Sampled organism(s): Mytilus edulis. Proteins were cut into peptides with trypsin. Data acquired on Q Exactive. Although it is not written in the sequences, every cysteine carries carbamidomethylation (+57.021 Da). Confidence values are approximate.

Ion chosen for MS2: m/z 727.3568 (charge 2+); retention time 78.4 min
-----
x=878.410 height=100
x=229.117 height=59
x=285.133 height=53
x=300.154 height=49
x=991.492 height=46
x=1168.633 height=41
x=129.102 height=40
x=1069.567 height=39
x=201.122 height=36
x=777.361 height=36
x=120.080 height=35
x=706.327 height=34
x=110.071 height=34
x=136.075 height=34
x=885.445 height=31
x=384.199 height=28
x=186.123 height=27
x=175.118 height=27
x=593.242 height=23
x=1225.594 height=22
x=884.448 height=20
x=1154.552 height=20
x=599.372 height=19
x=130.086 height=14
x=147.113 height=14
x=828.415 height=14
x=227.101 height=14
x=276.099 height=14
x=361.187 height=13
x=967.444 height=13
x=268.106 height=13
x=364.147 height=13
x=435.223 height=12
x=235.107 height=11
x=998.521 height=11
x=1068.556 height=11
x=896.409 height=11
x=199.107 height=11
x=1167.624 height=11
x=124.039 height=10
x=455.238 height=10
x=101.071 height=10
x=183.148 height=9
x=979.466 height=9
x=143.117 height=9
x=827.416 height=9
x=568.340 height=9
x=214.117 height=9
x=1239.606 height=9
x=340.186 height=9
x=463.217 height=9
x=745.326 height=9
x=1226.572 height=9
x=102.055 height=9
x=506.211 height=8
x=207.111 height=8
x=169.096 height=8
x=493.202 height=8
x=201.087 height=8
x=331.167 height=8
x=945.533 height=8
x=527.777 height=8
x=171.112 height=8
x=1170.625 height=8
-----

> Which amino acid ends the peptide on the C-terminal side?
Residue: arginine (R).

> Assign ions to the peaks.
y_1 +R	175.118
y_4 +NGC	506.211
y_5 +S	593.242
y_6 +L	706.327
y_7 +A	777.361
y_8 +T	878.410
y_9 +I	991.492
y_10 +Y	1154.552
y_11 +A	1225.594
b_2 +VE	229.117
b_3 +A	300.154
b_4 +Y	463.217
a_2	201.122
a_4	435.223
int EAY	364.147
Imm-E	102.055
Imm-Y	136.075

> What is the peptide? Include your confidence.
VEAYITALSNGCR - near certain